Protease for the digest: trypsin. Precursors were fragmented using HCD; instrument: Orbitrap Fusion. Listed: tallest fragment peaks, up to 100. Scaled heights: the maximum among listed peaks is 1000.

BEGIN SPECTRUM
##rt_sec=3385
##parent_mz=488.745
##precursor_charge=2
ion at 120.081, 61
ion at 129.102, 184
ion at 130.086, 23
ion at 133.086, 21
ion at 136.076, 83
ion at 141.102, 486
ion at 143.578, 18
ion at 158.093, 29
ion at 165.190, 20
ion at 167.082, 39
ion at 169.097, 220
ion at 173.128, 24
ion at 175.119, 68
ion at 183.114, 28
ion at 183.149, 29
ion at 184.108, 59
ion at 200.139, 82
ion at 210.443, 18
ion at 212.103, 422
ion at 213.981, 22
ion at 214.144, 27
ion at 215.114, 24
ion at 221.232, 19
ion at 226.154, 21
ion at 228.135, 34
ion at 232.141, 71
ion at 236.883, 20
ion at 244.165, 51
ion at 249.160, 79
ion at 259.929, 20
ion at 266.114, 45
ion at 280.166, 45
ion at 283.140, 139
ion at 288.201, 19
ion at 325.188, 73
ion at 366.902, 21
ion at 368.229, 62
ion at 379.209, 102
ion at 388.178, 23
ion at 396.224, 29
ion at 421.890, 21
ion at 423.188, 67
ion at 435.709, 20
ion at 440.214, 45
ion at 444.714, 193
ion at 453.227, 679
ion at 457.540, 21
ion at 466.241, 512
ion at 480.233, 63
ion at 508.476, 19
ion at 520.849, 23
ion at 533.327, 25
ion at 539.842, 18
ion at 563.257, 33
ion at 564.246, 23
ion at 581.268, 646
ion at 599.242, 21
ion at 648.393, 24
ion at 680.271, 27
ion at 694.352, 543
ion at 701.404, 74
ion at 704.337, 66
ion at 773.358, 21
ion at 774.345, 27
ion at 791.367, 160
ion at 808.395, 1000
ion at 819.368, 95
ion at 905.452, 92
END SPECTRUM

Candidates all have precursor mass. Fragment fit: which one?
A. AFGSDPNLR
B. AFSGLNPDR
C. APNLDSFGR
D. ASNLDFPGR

Option C, APNLDSFGR. Matched b and y ions stand at 4 for A, 3 for B, 12 for C and 4 for D.

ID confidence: confident, 99%
Identified fragments:
- imm F, 120.081
- a2, 141.102
- y1-NH3, 158.093
- b2, 169.097
- y1, 175.119
- internal PN-CO, 184.108
- internal NL-CO, 200.139
- internal PN, 212.103
- y2-NH3, 215.114
- internal NL, 228.135
- y2, 232.141
- b3-NH3, 266.114
- b3, 283.140
- internal PNL, 325.188
- a4, 368.229
- y3, 379.209
- b4, 396.224
- internal PNLD, 440.214
- y8-NH3++, 444.714
- y8++, 453.227
- y4, 466.241
- prec-NH3++, 480.233
- y5-H2O, 563.257
- y5-NH3, 564.246
- y5, 581.268
- y6, 694.352
- y7-NH3, 791.367
- y7, 808.395
- y8, 905.452